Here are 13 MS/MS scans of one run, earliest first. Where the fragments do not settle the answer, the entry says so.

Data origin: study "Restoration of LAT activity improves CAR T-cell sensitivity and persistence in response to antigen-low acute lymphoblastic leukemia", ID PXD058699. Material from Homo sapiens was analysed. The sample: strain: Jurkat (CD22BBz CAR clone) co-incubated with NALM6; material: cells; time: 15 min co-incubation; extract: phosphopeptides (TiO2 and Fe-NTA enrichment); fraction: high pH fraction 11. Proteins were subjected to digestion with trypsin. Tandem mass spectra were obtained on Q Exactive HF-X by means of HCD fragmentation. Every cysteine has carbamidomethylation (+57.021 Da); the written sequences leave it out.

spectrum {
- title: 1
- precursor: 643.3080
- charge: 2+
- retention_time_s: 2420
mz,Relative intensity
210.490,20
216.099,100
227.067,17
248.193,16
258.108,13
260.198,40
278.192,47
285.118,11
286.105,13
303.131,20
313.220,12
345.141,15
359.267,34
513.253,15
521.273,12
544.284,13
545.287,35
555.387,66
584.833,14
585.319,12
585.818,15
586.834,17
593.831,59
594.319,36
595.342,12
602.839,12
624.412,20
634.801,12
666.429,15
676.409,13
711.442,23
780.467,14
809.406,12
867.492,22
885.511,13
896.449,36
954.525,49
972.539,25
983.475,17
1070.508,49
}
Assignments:
* 216.099 = b2
* 260.198 = y2
* 285.118 = b3-H2O
* 286.105 = b3-NH3
* 303.131 = b3
* 359.267 = y3
* 555.387 = y5
* 594.319 = p-H3PO4^2+
* 624.412 = y6-H3PO4
* 634.801 = p-NH3^2+
* 711.442 = y7-H3PO4
* 809.406 = y7
* 885.511 = y9-H3PO4
* 896.449 = y8
* 972.539 = y10-H3PO4
* 983.475 = y9
* 1070.508 = y10
What it could be:
1) TNSSSSS(+79.97)PVVLK, fairly high
Theoretical neutral mass: 1284.5963 Da | Protein match: BRCA2-interacting transcriptional repressor EMSY (EMSY, Q7Z589)

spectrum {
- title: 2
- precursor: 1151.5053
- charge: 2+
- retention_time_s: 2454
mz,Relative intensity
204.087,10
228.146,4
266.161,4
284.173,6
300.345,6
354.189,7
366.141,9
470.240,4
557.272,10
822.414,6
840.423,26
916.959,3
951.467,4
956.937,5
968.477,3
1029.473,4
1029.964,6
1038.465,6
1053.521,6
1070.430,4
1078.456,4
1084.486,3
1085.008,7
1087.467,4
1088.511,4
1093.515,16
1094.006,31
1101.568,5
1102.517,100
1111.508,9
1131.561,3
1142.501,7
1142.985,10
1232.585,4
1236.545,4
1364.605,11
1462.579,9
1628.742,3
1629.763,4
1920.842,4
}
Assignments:
* 228.146 = b2
* 266.161 = y2-H2O
* 284.173 = y2
* 354.189 = b4-H3PO4
* 470.240 = y4
* 557.272 = y5
* 822.414 = y8-H2O
* 840.423 = y8
* 951.467 = y9-NH3
* 968.477 = y9
* 1029.473 = b20-H3PO4^2+
* 1070.430 = b10
* 1078.456 = b20^2+
* 1102.517 = p-H3PO4^2+
* 1131.561 = y10
* 1142.501 = p-H2O^2+
* 1142.985 = p-NH3^2+
* 1232.585 = y11
* 1236.545 = b12-H3PO4
* 1364.605 = b13-H3PO4
* 1462.579 = b13
* 1920.842 = b19-H3PO4
What it could be:
1) RAGS(+79.97)SGNSCITYQPSVSGEHK, low
2) RAGSSGNS(+79.97)CITYQPSVSGEHK, very low
3) RAGSS(+79.97)GNSCITYQPSVSGEHK, very low
Protein match: Phosphatidylinositol 4-phosphate 5-kinase type-1 alpha (PIP5K1A, Q99755)

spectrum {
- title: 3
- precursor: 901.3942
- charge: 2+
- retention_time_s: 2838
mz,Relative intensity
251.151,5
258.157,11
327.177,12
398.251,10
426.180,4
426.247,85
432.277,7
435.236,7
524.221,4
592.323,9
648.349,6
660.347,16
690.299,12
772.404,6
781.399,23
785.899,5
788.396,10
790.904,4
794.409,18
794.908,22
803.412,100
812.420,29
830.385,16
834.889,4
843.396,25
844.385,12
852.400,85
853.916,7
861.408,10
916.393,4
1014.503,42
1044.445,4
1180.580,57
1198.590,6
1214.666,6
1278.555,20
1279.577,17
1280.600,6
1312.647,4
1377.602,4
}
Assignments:
* 258.157 = b2
* 327.177 = b3-H3PO4
* 426.247 = b4-H3PO4
* 435.236 = y3
* 524.221 = b4
* 660.347 = y5
* 690.299 = b6-H3PO4
* 788.396 = y6
* 852.400 = p-H3PO4^2+
* 916.393 = b8-H3PO4
* 1014.503 = y8
* 1044.445 = b9-H3PO4
* 1180.580 = y10-H3PO4
* 1278.555 = y10
What it could be:
1) RTS(+79.97)VPS(+79.97)PEQPQPYR, fairly high
2) RT(+79.97)SVPS(+79.97)PEQPQPYR, very low
Theoretical neutral mass: 1800.7597 Da | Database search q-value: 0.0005 | Protein match: DENN domain-containing protein 1A (DENND1A, Q8TEH3)

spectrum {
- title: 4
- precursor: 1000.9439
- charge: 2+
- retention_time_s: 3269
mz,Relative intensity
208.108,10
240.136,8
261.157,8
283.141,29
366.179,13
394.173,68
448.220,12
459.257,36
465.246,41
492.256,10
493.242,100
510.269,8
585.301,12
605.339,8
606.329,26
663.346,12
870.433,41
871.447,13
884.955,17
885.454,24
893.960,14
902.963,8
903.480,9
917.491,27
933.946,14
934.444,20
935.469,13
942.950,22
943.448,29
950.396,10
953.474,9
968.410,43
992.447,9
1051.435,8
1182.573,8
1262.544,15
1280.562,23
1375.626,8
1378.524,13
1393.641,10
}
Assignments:
* 208.108 = b2-H2O
* 261.157 = y2
* 283.141 = b3
* 394.173 = b4-NH3
* 459.257 = y4
* 492.256 = b5-H2O
* 493.242 = b5-NH3
* 510.269 = b5
* 585.301 = y6-H3PO4
* 605.339 = b6-H2O
* 606.329 = b6-NH3
* 663.346 = b7-NH3
* 870.433 = y9-H3PO4
* 950.396 = y9-H2O
* 968.410 = y9
* 1280.562 = y13-H3PO4
* 1375.626 = b14
* 1378.524 = y13
* 1393.641 = y14-H3PO4
What it could be:
1) QPGQVIGATT(+79.97)PSTGS(+79.97)PTNK, fairly high
2) QPGQVIGAT(+79.97)TPSTGS(+79.97)PTNK, very low
Theoretical neutral mass: 1999.8653 Da | Protein match: YEATS domain-containing protein 2 (YEATS2, Q9ULM3)

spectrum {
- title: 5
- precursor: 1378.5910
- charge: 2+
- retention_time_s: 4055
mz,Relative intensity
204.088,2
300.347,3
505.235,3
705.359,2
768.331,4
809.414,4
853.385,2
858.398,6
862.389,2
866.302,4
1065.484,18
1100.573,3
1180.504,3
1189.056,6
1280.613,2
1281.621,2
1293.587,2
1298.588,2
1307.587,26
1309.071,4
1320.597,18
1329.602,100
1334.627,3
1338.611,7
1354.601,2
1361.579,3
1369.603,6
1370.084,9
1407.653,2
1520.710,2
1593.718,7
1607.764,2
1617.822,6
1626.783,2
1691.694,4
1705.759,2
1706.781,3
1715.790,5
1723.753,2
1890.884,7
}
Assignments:
* 505.235 = y5
* 705.359 = y7
* 768.331 = b7-H3PO4
* 866.302 = b7
* 1065.484 = y11
* 1180.504 = y12
* 1189.056 = y23^2+
* 1293.587 = y13
* 1329.602 = p-H3PO4^2+
* 1369.603 = p-H2O^2+
* 1370.084 = p-NH3^2+
* 1407.653 = y14
* 1520.710 = y15
* 1593.718 = b15-H3PO4
* 1691.694 = b15
* 1706.781 = y17
* 1890.884 = y19
What it could be:
1) (-17.03)-QTS(+79.97)NRSEPSGEINIDSSGETVGSGER, low
2) (-17.03)-QTSNRS(+79.97)EPSGEINIDSSGETVGSGER, very low
3) (-17.03)-QT(+79.97)SNRSEPSGEINIDSSGETVGSGER, very low
Protein match: Condensin-2 complex subunit D3 (NCAPD3, P42695)

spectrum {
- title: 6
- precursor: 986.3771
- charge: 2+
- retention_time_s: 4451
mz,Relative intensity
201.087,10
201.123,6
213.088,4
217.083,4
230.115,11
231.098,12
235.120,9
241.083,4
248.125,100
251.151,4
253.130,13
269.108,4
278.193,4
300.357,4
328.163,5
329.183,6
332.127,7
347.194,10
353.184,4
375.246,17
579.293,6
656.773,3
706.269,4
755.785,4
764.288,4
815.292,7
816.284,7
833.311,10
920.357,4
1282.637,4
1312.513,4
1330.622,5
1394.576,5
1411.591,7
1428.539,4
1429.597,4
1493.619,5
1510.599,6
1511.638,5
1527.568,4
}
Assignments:
* 201.123 = VT internal
* 217.083 = b2
* 230.115 = y2-H2O
* 231.098 = y2-NH3
* 248.125 = y2
* 328.163 = NNV internal
* 329.183 = y3-H2O
* 347.194 = y3
* 833.311 = b9-H3PO4
* 920.357 = b10-H3PO4
* 1527.568 = b15-H3PO4
What it could be:
1) SENGM(+15.99)TGS(+79.97)ASS(+79.97)LNNVVTQ, very low
2) SENGM(+15.99)T(+79.97)GSASS(+79.97)LNNVVTQ, very low
3) SENGM(+15.99)TGSAS(+79.97)S(+79.97)LNNVVTQ, very low
4) SENGM(+15.99)TGS(+79.97)AS(+79.97)SLNNVVTQ, very low

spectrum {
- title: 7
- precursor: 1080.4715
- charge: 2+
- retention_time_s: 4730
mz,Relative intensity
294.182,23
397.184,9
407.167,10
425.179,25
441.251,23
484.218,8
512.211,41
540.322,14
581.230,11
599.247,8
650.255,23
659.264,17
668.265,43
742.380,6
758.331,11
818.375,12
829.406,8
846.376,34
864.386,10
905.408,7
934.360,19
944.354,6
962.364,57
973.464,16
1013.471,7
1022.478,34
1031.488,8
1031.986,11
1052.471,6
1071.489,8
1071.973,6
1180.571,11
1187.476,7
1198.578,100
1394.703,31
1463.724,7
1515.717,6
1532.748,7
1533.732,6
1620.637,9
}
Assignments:
* 294.182 = y2
* 397.184 = a4
* 407.167 = b4-H2O
* 425.179 = b4
* 441.251 = y3
* 484.218 = a5
* 512.211 = b5
* 540.322 = y4
* 581.230 = b6-H2O
* 599.247 = b6
* 668.265 = b7-H3PO4
* 742.380 = y6
* 829.406 = y7
* 864.386 = b9-H3PO4
* 944.354 = b9-H2O
* 962.364 = b9
* 973.464 = y9
* 1031.488 = p-H3PO4^2+
* 1031.986 = p-H3PO4^2+ M+1
* 1180.571 = y11-H2O
* 1187.476 = b11
* 1198.578 = y11
* 1394.703 = y13
* 1463.724 = y14-H3PO4
What it could be:
1) (+42.01)-ASSHSSS(+79.97)PVPQGSSSDVFFK, fairly high
Theoretical neutral mass: 2158.9208 Da | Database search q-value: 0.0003 | Protein match: Vacuolar protein sorting-associated protein 54 (VPS54, Q9P1Q0)

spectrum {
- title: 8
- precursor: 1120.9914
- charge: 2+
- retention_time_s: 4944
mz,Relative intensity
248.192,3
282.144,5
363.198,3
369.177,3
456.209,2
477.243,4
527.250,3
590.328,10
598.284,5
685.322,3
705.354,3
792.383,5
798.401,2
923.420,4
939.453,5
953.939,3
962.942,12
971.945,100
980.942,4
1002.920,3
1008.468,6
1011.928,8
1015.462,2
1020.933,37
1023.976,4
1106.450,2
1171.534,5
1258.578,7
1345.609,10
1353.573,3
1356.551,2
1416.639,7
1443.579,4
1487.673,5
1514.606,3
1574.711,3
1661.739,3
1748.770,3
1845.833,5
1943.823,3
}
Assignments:
* 282.144 = SPP internal
* 363.198 = y3
* 369.177 = SPPS internal
* 456.209 = PPSSS internal
* 477.243 = y4
* 527.250 = PPSSSA internal
* 590.328 = y5
* 705.354 = y6
* 792.383 = y7
* 798.401 = b9
* 923.420 = y18-H3PO4^2+
* 939.453 = y8
* 971.945 = y19-H3PO4^2+
* 1008.468 = y9-H3PO4
* 1011.928 = y19-H2O^2+
* 1015.462 = y20-H3PO4^2+
* 1020.933 = y19^2+
* 1106.450 = y9
* 1171.534 = y10-H3PO4
* 1258.578 = y11-H3PO4
* 1345.609 = y12-H3PO4
* 1356.551 = y11
* 1416.639 = y13-H3PO4
* 1443.579 = y12
* 1487.673 = y14-H3PO4
* 1514.606 = y13
* 1574.711 = y15-H3PO4
* 1661.739 = y16-H3PO4
* 1748.770 = y17-H3PO4
* 1845.833 = y18-H3PO4
* 1943.823 = y18
What it could be:
1) LSPPSSSAASSYS(+79.97)FSDLNSTR, high
Theoretical neutral mass: 2239.9634 Da | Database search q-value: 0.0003 | Protein match: Emerin (EMD, P50402)

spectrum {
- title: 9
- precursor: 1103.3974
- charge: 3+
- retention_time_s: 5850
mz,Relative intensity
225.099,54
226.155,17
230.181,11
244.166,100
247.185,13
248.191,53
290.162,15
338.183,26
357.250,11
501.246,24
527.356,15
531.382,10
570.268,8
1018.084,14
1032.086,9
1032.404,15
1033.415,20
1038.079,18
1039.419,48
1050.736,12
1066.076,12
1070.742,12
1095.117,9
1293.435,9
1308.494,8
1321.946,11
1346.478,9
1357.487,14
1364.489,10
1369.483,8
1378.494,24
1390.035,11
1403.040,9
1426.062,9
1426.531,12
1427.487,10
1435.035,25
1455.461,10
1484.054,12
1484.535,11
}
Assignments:
* 225.099 = b2
* 226.155 = y2-H2O
* 244.166 = y2
* 338.183 = b3
* 357.250 = y3
* 501.246 = b4
* 527.356 = y5
* 570.268 = b5-H3PO4
* 1070.742 = p-H3PO4^3+
* 1427.487 = b23-H3PO4^2+
* 1455.461 = b12-H3PO4
What it could be:
1) HSIYS(+79.97)S(+79.97)DEDDEDFEM(+15.99)CDHDYDGLLPK, medium
2) HSIYS(+79.97)SDEDDEDFEM(+15.99)CDHDY(+79.97)DGLLPK, very low
3) HSIYSS(+79.97)DEDDEDFEM(+15.99)CDHDY(+79.97)DGLLPK, very low
Protein match: Transcriptional activator Myb (MYB, P10242)

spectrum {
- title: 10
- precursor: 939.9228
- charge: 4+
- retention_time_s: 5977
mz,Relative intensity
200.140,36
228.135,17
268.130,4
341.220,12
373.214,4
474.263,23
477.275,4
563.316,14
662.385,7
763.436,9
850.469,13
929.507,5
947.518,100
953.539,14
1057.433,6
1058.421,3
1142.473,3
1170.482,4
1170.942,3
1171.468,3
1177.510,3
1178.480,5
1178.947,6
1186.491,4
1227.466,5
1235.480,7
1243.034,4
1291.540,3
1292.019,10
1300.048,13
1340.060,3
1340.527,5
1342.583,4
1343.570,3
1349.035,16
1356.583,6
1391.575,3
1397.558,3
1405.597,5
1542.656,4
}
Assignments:
* 200.140 = a2
* 228.135 = b2
* 341.220 = b3
* 373.214 = y7-H2O^2+
* 474.263 = y9^2+
* 563.316 = y5
* 662.385 = y6
* 763.436 = y7
* 850.469 = y8
* 929.507 = y9-H2O
* 947.518 = y9
* 1170.482 = b19^2+
* 1243.034 = b21-H3PO4^2+
* 1292.019 = b21^2+
* 1300.048 = b22-H3PO4^2+
* 1340.527 = b22-NH3^2+
* 1342.583 = b11
* 1349.035 = b22^2+
* 1356.583 = b23-H3PO4^2+
* 1542.656 = b13-H3PO4
What it could be:
1) NLLEENFEEHSMS(+79.97)PEREMGNENIPSTVSTISR, medium
2) NLLEENFEEHS(+79.97)MSPEREMGNENIPSTVSTISR, very low
Protein match: Breast cancer type 1 susceptibility protein (BRCA1, P38398)

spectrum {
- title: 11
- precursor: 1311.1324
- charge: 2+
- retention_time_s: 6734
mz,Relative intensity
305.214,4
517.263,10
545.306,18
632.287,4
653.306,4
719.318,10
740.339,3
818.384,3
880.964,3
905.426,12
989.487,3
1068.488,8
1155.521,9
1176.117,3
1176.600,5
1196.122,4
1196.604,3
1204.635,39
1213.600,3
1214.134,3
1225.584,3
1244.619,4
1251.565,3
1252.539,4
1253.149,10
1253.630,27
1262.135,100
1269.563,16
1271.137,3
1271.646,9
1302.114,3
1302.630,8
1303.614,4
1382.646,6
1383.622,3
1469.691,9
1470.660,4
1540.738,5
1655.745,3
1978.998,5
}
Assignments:
* 545.306 = y5
* 989.487 = y9
* 1176.117 = y23-H3PO4^2+
* 1204.635 = y24-H3PO4^2+
* 1244.619 = y24-H2O^2+
* 1253.630 = y24^2+
* 1262.135 = p-H3PO4^2+
* 1302.114 = p-H2O^2+
* 1302.630 = p-NH3^2+
* 1978.998 = b20-H3PO4
What it could be:
1) DGPPSALGSRES(+79.97)LATLSELDLGAER, very low
2) DGPPS(+79.97)ALGSRESLATLSELDLGAER, very low
3) DGPPSALGSRESLAT(+79.97)LSELDLGAER, very low
4) DGPPSALGS(+79.97)RESLATLSELDLGAER, very low

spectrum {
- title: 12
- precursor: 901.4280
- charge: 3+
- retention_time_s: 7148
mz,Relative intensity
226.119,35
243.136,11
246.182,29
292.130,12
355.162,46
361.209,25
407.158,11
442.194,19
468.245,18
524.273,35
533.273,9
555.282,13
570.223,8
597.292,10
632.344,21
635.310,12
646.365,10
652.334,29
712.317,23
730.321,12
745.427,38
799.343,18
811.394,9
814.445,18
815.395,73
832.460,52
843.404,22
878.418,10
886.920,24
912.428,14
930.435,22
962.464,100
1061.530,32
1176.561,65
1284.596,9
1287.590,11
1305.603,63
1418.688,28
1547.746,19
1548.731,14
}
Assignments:
* 226.119 = PQ internal
* 243.136 = EL internal
* 246.182 = y2
* 292.130 = YQ internal
* 355.162 = PQE internal
* 361.209 = y3
* 407.158 = QYD internal
* 442.194 = SPQE internal
* 468.245 = PQEL internal
* 524.273 = y4
* 570.223 = YQYD internal
* 597.292 = PQELE internal
* 632.344 = b6-H3PO4
* 635.310 = y5-NH3
* 652.334 = y5
* 712.317 = PQELED internal
* 730.321 = b6
* 745.427 = b7-H3PO4
* 815.395 = y6
* 832.460 = b8-H3PO4
* 843.404 = b7
* 878.418 = y14-NH3^2+
* 886.920 = y14^2+
* 912.428 = b8-H2O
* 930.435 = b8
* 962.464 = y7
* 1061.530 = y8
* 1176.561 = y9
* 1284.596 = b11
* 1287.590 = y10-H2O
* 1305.603 = y10
* 1418.688 = y11
What it could be:
1) VKS(+79.97)TAYLSPQELEDVFYQYDVK, medium
2) VKST(+79.97)AYLSPQELEDVFYQYDVK, very low
Protein match: Mixed lineage kinase domain-like protein (MLKL, Q8NB16)

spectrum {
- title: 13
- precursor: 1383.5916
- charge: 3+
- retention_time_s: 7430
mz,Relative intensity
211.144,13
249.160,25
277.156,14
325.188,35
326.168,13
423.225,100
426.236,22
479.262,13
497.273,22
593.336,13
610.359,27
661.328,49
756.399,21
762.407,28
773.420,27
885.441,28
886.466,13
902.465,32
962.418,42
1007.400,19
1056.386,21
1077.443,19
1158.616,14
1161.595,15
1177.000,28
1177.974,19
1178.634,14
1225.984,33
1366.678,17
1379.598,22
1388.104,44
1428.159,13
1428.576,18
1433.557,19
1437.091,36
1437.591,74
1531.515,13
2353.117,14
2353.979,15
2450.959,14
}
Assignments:
* 249.160 = a2
* 277.156 = b2
* 325.188 = PLN internal
* 423.225 = PPLD internal
* 426.236 = PLNT internal
* 497.273 = PLNTA internal
* 610.359 = PLNTAL internal
* 661.328 = y6
* 756.399 = b7-NH3
* 773.420 = b7
* 962.418 = y9
* 1056.386 = y20-H3PO4^2+
* 1077.443 = y10
* 1161.595 = b10-NH3
* 1225.984 = y23-H3PO4^2+
* 1433.557 = y14-H3PO4
* 1437.091 = y27-H3PO4^2+
* 1437.591 = y27-H3PO4^2+ M+1
* 1531.515 = y14
* 2450.959 = y23-H3PO4
What it could be:
1) YLPLNTALYEPPLDPELPALDS(+79.97)DGDS(+79.97)DDGEDGRGDEK, fairly high
Theoretical neutral mass: 4147.7348 Da | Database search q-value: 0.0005 | Protein match: PHD finger protein 10 (PHF10, Q8WUB8)